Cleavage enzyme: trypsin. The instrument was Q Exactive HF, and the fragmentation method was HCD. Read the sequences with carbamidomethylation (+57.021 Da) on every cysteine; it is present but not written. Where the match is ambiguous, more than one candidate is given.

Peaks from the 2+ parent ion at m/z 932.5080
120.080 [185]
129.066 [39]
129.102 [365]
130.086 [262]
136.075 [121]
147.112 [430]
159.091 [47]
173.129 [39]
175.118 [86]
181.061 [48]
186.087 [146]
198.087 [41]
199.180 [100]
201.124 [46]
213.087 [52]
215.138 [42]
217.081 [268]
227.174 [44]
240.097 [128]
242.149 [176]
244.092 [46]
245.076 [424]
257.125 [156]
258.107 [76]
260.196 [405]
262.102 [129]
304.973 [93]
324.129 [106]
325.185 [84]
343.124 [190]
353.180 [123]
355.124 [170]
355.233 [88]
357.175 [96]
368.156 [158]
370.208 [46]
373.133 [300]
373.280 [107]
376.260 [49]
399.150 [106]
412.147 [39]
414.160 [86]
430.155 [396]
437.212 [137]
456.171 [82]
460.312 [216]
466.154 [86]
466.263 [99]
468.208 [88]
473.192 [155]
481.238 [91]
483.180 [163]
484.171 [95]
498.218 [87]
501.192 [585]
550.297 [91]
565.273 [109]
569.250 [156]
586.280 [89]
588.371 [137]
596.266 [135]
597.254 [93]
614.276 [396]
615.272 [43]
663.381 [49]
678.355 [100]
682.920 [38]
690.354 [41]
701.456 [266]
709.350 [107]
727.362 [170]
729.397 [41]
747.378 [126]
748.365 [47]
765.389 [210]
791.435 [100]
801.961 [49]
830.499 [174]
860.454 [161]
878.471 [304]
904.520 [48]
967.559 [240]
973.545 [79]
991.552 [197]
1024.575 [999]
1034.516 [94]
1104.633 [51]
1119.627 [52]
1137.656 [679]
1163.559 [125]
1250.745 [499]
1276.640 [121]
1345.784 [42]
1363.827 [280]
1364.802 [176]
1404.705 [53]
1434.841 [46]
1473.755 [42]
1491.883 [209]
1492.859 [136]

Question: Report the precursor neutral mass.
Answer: Mass (neutral) 1863.001 Da, computed as (m/z − 1.00728) × 2.

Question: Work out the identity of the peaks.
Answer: 129.066 int. GA | 129.102 y1-H2O | 130.086 y1-NH3 | 147.112 y1 | 173.129 int. SL-CO | 186.087 int. QG | 199.180 int. LL-CO | 201.124 int. SL | 217.081 a2 | 227.174 int. LL | 240.097 int. EQ-H2O | 242.149 int. LQ | 245.076 b2 | 257.125 int. QGA | 258.107 int. EQ | 260.196 y2 | 324.129 int. GHE | 355.124 b3-H2O | 355.233 int. GALL | 370.208 int. QGAL | 373.133 b3 | 373.280 y3 | 412.147 b4-H2O | 430.155 b4 | 437.212 int. LGHE | 460.312 y4 | 483.180 b5-H2O | 484.171 b5-NH3 | 501.192 b5 | 586.280 a6 | 588.371 y5 | 596.266 b6-H2O | 597.254 b6-NH3 | 614.276 b6 | 701.456 y6 | 709.350 b7-H2O | 727.362 b7 | 801.961 y15-NH3²⁺ | 830.499 y7 | 967.559 y8 | 1024.575 y9 | 1034.516 b10 | 1137.656 y10 | 1163.559 b11 | 1250.745 y11 | 1276.640 b12 | 1363.827 y12 | 1404.705 b13 | 1491.883 y14

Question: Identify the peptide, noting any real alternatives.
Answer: DEQGALLLGHELQSLLK [confident]

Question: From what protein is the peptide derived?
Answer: High mobility group protein 2-like 1 (Hmgxb4, Q80Y32), residues 230 to 246.